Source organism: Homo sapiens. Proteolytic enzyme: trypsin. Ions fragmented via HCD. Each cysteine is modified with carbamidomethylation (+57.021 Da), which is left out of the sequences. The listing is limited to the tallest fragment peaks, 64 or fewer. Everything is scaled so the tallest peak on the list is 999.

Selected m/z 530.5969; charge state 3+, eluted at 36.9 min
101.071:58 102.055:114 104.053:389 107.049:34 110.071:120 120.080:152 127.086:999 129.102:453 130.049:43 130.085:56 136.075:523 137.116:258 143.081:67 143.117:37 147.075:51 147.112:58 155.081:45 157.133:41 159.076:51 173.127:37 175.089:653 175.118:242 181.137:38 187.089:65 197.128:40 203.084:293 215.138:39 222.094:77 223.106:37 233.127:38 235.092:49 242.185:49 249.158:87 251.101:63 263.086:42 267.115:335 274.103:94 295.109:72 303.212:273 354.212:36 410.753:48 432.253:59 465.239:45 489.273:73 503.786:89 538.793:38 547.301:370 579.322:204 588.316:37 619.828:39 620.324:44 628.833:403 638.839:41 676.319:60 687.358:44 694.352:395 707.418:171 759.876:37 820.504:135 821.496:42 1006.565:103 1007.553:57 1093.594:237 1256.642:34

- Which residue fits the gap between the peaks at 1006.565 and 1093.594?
  The separation is 87.029, consistent with serine (S) at residue mass 87.032.

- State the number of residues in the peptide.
  The peptide is 13 residues long.

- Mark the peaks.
  102.055: immonium E; 104.053: immonium M; 120.080: immonium F; 136.075: immonium Y; 175.089: a2; 175.118: y1; 203.084: b2; 223.106: internal-YS-CO; 235.092: internal-MM-CO; 242.185: internal-LK; 251.101: internal-YS; 263.086: internal-MM; 267.115: internal-MY-CO; 274.103: internal-SGE; 295.109: internal-MY; 303.212: y2; 354.212: y5^2+; 410.753: y6^2+; 432.253: y3; 503.786: y8^2+; 538.793: y9-NH3^2+; 547.301: y9^2+; 579.322: y4; 619.828: y10-H2O^2+; 620.324: y10-NH3^2+; 628.833: y10^2+; 694.352: y11^2+; 707.418: y5; 759.876: y12^2+; 820.504: y6; 1006.565: y8; 1093.594: y9

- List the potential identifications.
  1) AMMYSGELKFEKR (0.99)

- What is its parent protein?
  Inosine-5'-monophosphate dehydrogenase 2 (IMPDH2, P12268), residues 481 to 493.

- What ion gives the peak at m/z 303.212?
  That's y2 at m/z 303.212, in other words the last 2 residues (KR), charge 1+.